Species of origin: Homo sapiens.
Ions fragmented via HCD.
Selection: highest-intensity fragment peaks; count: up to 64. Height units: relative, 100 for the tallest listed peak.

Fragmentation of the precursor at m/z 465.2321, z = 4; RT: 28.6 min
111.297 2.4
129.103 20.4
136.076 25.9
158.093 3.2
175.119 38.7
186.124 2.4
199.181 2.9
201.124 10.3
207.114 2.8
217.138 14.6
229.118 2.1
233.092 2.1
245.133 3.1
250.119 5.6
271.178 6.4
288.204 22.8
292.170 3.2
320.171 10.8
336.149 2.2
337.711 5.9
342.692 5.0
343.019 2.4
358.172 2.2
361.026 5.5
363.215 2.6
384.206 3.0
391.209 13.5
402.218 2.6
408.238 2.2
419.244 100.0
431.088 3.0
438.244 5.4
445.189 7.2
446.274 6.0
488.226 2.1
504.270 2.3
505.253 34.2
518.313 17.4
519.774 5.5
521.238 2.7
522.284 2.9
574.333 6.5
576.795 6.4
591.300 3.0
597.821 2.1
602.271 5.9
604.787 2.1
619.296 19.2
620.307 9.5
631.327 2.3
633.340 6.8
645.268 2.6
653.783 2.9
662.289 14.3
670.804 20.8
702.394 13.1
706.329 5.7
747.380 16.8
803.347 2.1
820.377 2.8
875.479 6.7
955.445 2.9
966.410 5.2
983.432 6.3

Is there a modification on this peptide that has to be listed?
No, there is none to report.

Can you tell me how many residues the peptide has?
Its length is 15 residues.

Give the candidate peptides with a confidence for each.
RYANNSNYKNDVMIR (99%)

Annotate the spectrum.
* 136.076 = imm Y
* 158.093 = y1-NH3
* 175.119 = y1
* 217.138 = internal MI-CO
* 245.133 = internal MI
* 271.178 = y2-NH3
* 288.204 = y2
* 320.171 = b2
* 358.172 = internal KND
* 363.215 = a3
* 391.209 = b3
* 402.218 = y3-NH3
* 419.244 = y3
* 438.244 = y7++
* 488.226 = b4-NH3
* 505.253 = b4
* 518.313 = y4
* 519.774 = y8++
* 521.238 = internal YKND
* 576.795 = y9++
* 591.300 = a5
* 602.271 = b5-NH3
* 619.296 = b5
* 620.307 = y10++
* 633.340 = y5
* 662.289 = b11-NH3++
* 670.804 = b11++
* 706.329 = b6
* 747.380 = y6
* 803.347 = b7-NH3
* 820.377 = b7
* 875.479 = y7
* 955.445 = a8
* 966.410 = b8-NH3
* 983.432 = b8

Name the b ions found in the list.
b2, b3, b4, b5, b6, b7, b8 and b11.